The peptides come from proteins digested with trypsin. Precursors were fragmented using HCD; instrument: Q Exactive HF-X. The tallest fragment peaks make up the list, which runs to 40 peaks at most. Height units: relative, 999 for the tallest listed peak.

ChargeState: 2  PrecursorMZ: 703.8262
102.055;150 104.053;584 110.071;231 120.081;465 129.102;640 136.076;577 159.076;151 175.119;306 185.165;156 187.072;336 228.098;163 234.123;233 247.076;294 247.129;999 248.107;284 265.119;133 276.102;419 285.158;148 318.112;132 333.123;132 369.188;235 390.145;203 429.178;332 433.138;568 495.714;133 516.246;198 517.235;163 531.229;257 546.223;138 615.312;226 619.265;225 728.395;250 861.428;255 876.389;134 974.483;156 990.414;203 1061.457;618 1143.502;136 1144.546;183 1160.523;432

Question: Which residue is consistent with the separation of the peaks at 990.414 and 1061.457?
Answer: Gap: 71.043 | Match: alanine (A) | Residue mass: 71.037

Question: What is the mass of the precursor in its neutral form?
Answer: Applying (m/z − 1.00728) × 2 yields 1405.638 Da.

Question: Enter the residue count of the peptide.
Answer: Its length is 13 residues.

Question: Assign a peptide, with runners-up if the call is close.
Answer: {"ADMDIDSKNAVID": "99%"}

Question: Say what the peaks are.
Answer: 104.05 -> Imm-M | 159.08 -> a2 | 187.07 -> b2 | 247.08 -> int(DM) | 247.13 -> y2 | 285.16 -> int(NAV) | 318.11 -> b3 | 433.14 -> b4 | 495.71 -> b9^2+ | 531.23 -> b10^2+ | 546.22 -> b5 | 728.40 -> y7-H2O | 861.43 -> y8 | 990.41 -> b9 | 1061.46 -> b10 | 1143.50 -> b11-NH3 | 1160.52 -> b11

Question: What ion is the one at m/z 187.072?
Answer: m/z 187.072 is b2: the first 2 residues (AD), charge 1+.

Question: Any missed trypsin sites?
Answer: Missed after K8; count 1.